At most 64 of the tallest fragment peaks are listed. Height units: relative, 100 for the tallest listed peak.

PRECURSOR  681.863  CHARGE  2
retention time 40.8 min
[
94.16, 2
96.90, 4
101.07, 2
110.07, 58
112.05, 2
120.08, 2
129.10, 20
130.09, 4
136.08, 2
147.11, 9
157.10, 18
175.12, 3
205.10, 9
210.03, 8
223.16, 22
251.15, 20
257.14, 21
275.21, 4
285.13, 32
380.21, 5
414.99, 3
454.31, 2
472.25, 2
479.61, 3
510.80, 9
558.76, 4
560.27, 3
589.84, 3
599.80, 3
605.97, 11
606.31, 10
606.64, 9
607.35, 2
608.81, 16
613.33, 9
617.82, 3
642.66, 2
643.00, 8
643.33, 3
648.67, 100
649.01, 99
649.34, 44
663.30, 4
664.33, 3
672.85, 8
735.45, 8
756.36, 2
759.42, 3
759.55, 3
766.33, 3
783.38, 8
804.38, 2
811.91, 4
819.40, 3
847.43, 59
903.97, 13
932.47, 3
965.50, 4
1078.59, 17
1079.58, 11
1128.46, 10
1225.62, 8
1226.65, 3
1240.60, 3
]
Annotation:
ion	m/z
y1	147.11
y2	275.21
y5	607.35
y6	735.45
y8	965.50
y9	1078.59
y10^2+	613.33
b2	285.13
b6	756.36
b10^2+	608.81
y1-H2O	129.10
y1-NH3	130.09
b3-H2O	380.21
b10-H2O^2+	599.80
a2	257.14
precursor-H2O^2+	672.85
immonium Q	101.07
immonium H	110.07
immonium F	120.08
Putative peptide: HFLDDKGQFKK
Conf.: very high, 99%
Also possible: none
Modified residues: none; Molecular formula: C63H95N17O17; Calculated mass: 1361.7092 Da; Explained intensity: 29%; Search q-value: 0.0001

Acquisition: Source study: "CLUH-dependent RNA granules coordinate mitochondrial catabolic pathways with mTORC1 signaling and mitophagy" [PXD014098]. Material from Mus musculus was analysed. Peptides were generated by digestion with trypsin. The peptide ions were fragmented by HCD; the mass spectrometer was Q Exactive.